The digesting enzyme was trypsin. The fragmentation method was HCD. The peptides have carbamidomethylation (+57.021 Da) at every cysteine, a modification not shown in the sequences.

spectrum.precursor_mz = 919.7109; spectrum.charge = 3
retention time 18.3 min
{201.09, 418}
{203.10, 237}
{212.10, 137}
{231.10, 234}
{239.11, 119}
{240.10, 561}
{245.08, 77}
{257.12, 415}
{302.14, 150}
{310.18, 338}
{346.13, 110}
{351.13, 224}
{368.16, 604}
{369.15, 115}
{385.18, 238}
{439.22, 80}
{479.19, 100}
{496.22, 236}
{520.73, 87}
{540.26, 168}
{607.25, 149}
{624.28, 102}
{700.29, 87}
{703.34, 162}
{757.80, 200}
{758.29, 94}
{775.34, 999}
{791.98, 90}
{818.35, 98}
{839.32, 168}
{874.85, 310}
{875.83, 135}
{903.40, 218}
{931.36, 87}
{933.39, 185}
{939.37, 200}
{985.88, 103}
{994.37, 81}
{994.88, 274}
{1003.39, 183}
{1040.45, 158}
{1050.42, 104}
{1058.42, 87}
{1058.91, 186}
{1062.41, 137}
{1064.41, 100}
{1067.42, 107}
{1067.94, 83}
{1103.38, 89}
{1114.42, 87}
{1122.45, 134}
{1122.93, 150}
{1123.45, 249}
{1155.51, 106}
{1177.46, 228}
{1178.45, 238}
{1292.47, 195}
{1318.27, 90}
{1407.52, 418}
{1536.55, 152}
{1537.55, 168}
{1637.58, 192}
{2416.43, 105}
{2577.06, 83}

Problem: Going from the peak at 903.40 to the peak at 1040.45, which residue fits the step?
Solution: The residue mass of histidine (H) is 137.06, which matches the gap of 137.05.

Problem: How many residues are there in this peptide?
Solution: Number of residues: 23.

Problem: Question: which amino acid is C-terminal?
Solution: It is arginine (R).

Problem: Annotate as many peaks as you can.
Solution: 775.34: y7, 903.40: y8 +Q, 1040.45: y9 +H, 520.73: y9++, 700.29: y12++ +DED, 757.80: y13++ +D, 839.32: y14++ +Y, 874.85: y15++ +A, 939.37: y16++ +E, 1003.39: y17++ +Q, 1067.42: y18++ +Q, 240.10: b2 +[Gln->pyro-Glu]-QQ, 368.16: b3 +Q, 496.22: b4 +Q, 624.28: b5 +Q, 994.88: y17-NH3++, 1058.42: y18-H2O++, 1058.91: y18-NH3++, 1122.45: y19-H2O++, 1122.93: y19-NH3++, 351.13: b3-NH3, 479.19: b4-NH3, 607.25: b5-NH3, 212.10: a2, 201.09: int. EA, 257.12: int. QQ, 385.18: int. QQQ

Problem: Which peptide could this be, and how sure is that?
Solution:
  [Gln->pyro-Glu]-QQQQQQQEAYDDEDHQPEMEGGR [99%]

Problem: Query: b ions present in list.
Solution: b2, b3, b4 and b5.

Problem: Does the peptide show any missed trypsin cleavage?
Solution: The peptide contains none.

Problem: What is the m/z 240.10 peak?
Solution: The peak at m/z 240.10 is b2: the first 2 residues (QQ), charge 1+.

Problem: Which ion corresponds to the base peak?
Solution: The ion y7 gives the peak at m/z 775.34; it corresponds to the last 7 residues (PEMEGGR), charge 1+.